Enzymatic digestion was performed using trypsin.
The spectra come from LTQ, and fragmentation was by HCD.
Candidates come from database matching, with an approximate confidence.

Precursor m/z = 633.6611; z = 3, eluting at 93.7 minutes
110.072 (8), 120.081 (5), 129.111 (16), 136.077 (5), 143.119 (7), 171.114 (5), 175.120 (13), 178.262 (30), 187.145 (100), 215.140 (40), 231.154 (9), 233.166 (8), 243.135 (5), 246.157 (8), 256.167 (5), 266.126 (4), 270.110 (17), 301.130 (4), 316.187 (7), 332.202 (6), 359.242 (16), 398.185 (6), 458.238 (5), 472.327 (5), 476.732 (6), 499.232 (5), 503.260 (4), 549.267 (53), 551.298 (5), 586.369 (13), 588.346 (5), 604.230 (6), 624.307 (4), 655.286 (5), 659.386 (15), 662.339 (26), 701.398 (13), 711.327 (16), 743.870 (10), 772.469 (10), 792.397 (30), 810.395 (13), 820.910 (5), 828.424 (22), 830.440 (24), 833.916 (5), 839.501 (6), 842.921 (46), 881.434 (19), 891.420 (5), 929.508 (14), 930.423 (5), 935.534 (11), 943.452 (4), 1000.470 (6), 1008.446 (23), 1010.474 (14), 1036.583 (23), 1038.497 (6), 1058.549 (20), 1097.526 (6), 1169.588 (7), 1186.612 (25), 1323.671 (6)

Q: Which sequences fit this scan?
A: TLTPYHQEVEDNIIAR (prob. 99%)

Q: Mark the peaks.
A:
110.072	Imm-H
136.077	Imm-Y
175.120	y1
187.145	a2
215.140	b2
246.157	y2
266.126	int(HQ)
301.130	int(YH)
316.187	b3
359.242	y3
398.185	int(PYH)
472.327	y4
476.732	b8-H2O 2+
499.232	int(TPYH)
586.369	y5
655.286	int(PYHQE)
662.339	y11 2+
701.398	y6
743.870	y12 2+
792.397	y13 2+
830.440	y7
833.916	y14-H2O 2+
842.921	y14 2+
929.508	y8
1058.549	y9
1169.588	y10-NH3
1186.612	y10
1323.671	y11
Probably co-isolated: AALEAVC[+57.0215]FQTR/2 at m/z 633.32, with b3 256.167, y4 551.298, y5 711.327, y6 810.395, y7 881.434, y8 1010.474